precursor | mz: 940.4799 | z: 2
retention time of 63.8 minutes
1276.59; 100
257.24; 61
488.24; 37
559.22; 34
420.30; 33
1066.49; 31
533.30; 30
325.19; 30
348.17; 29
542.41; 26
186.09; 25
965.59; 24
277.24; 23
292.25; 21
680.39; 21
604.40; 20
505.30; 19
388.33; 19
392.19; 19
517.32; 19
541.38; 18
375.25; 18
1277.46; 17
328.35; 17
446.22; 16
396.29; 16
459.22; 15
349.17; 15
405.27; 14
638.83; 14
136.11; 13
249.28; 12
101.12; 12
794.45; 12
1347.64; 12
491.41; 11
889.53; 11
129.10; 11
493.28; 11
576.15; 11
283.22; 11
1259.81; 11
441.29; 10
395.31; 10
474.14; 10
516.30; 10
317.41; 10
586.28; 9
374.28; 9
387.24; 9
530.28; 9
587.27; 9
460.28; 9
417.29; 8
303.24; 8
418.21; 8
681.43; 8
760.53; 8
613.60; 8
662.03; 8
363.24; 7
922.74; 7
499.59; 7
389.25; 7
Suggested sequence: AGQYLAPITGNNYEAGLK
Chance of being right: 99%
Theoretical neutral mass: 1878.9476 Da; Precursor mass error: -1.2 ppm; Matched intensity: 48%; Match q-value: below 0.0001; Residues the ladder does not order: A1-G2, P7-I8, G10-N11, G16-K18
Assigned peaks: y12 = 1276.59, b3 = 257.24, b4 = 420.30, y10 = 1066.49, b5 = 533.30, y9 = 965.59, y6 = 680.39, b6 = 604.40, a5 = 505.30, y4 = 388.33, a4 = 392.19, y5 = 517.32, y12 isotope = 1277.46, y12²⁺ = 638.83, Imm-Y = 136.11, a2 = 101.12, y7 = 794.45, y13 = 1347.64, b2 = 129.10, b5-NH3 = 516.30, y3 = 317.41, b6-H2O = 586.28, y6 isotope = 681.43, y4 isotope = 389.25

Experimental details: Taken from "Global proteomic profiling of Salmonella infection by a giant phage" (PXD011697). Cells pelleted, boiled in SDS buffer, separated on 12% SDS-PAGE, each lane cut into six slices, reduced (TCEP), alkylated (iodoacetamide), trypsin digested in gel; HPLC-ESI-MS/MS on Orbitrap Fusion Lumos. Sample conditions: organism: Salmonella enterica serovar Typhimurium; material: cells; medium: M9CA medium with glucose. Digestion of the proteins employed trypsin. Instrument for these spectra: Orbitrap Fusion Lumos. The fragment scans are low resolution (about ±0.5 m/z).